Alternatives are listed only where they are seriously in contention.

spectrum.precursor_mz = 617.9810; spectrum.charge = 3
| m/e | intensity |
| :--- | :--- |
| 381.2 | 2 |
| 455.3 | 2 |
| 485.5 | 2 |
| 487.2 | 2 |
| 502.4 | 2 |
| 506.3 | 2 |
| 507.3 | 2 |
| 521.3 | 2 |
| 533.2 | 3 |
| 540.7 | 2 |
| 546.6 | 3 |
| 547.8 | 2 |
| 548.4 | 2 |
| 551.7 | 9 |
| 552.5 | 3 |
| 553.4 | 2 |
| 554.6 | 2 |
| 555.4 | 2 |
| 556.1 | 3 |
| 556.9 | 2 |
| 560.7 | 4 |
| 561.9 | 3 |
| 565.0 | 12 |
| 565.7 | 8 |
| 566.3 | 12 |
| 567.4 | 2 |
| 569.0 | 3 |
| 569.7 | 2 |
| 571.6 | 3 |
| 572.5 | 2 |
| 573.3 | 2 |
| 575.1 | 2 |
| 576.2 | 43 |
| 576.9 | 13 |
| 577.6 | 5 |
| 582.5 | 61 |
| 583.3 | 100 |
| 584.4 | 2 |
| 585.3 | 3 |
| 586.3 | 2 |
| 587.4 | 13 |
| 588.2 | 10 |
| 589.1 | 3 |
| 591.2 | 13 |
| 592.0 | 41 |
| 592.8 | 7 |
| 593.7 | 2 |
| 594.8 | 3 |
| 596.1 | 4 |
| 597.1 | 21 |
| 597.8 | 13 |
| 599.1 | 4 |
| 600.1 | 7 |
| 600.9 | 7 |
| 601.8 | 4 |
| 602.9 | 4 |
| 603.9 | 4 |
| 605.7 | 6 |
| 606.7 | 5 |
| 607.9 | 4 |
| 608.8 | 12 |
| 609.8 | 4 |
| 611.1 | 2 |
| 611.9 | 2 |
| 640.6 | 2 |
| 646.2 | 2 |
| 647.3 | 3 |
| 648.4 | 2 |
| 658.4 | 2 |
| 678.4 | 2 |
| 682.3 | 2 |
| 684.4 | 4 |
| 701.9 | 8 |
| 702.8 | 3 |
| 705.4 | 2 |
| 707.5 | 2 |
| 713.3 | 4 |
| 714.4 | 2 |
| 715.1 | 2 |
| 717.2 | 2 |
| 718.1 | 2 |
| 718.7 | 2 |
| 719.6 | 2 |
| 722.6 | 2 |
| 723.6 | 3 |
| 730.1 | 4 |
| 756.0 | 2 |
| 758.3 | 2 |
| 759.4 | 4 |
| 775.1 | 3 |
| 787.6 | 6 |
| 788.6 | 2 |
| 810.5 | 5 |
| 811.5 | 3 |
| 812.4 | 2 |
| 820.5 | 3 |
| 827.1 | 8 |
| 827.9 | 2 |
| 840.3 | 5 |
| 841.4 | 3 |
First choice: [+57.0215]-AAHIFNESLVC[+57.0215]HQIR
Chance of being right: 35%
Close rivals: none close
Fragment ions: 597.1 (b5) | 551.7 (y13+++) | 827.1 (y13++) | 840.3 (b7) | 713.3 (y5) | 841.4 (b7 iso1) | 714.4 (y5 iso1)

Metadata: Sample details: material: liver. Proteolysis was carried out with trypsin. Spectra were acquired by CID fragmentation. Fragment m/z values are accurate only to about 0.5.